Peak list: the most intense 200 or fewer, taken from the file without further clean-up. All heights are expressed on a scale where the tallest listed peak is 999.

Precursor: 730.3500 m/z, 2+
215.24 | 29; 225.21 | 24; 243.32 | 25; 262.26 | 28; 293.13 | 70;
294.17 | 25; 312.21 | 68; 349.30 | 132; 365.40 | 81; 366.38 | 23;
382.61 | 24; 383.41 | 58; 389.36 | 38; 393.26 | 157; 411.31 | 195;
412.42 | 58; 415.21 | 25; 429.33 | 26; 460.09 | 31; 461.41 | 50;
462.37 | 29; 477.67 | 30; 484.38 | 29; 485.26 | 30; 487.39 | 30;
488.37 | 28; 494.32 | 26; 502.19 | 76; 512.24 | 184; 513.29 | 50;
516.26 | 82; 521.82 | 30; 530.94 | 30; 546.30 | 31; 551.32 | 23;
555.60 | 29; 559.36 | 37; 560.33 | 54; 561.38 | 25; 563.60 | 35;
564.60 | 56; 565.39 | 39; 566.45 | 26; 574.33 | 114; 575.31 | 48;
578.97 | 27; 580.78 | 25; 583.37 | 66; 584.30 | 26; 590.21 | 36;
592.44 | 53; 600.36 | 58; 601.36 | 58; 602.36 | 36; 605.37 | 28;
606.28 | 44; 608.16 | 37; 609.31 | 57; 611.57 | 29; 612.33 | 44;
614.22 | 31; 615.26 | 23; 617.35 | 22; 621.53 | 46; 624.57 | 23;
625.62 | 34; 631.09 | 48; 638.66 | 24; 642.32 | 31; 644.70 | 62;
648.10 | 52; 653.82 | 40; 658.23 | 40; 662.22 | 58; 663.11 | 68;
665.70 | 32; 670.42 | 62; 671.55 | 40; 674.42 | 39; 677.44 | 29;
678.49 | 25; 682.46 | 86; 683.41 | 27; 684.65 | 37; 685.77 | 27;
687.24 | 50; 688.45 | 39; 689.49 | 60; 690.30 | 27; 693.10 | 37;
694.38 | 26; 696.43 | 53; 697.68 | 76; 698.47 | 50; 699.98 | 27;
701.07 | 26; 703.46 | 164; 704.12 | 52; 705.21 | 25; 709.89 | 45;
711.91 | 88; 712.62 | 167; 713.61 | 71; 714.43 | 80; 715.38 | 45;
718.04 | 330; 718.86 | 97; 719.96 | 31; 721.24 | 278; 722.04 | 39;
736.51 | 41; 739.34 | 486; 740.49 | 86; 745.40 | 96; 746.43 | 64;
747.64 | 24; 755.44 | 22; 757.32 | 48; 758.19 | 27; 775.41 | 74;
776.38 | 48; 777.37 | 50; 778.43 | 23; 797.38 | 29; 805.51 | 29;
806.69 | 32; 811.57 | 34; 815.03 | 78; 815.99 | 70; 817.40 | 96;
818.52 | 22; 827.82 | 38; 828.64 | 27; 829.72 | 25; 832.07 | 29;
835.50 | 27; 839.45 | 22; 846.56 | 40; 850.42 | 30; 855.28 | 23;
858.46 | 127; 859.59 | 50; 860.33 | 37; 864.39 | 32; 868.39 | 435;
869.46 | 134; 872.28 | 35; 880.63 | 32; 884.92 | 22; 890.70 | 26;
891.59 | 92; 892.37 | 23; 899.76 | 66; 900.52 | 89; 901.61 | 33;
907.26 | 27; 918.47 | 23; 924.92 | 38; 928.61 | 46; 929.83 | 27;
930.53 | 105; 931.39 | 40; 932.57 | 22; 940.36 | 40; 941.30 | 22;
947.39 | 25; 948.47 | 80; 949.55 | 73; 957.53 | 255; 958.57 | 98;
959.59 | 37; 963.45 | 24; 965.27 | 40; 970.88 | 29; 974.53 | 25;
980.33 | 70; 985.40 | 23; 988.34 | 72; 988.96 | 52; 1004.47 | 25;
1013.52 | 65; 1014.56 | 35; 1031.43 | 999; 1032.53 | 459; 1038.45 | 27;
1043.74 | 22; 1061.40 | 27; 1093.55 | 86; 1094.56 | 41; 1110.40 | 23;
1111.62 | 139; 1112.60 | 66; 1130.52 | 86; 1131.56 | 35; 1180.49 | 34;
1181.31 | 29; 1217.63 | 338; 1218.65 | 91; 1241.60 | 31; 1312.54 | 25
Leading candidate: EISVYEGGLYSDK
ID confidence: confident, 99%
PTMs: none; Formula: C65H98N14O24; Calculated monoisotopic mass: 1458.6878 Da; Precursor mass error: -1.6 ppm; Cleavages seen: 8 of 12; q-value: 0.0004; Residues whose order the peaks leave open: E1-I2, G8-L9, S11-K13
Peak annotations: y3 = 349.30 | b4-H2O = 411.31 | b4-H2O isotope = 412.42 | y4 = 512.24 | y4 isotope = 513.29 | y9++ = 516.26 | b5-H2O = 574.33 | b5-H2O isotope = 575.31 | y6 = 682.46 | y6 isotope = 683.41 | b6-H2O = 703.46 | y7 = 739.34 | y7 isotope = 740.49 | b8-H2O = 817.40 | b8-H2O isotope = 818.52 | y8 = 868.39 | y8 isotope = 869.46 | b9-H2O = 930.53 | b9-H2O isotope = 931.39 | b9 = 948.47 | y9 = 1031.43 | y9 isotope = 1032.53 | b10-H2O = 1093.55 | b10-H2O isotope = 1094.56 | b10 = 1111.62 | y10 = 1130.52 | y10 isotope = 1131.56 | y11 = 1217.63 | y11 isotope = 1218.65

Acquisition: Species in the dataset: Bathymodiolus thermophilus and Bathymodiolus azoricus. Digest: trypsin. MS2 resolution: low (0.5 m/z tolerance).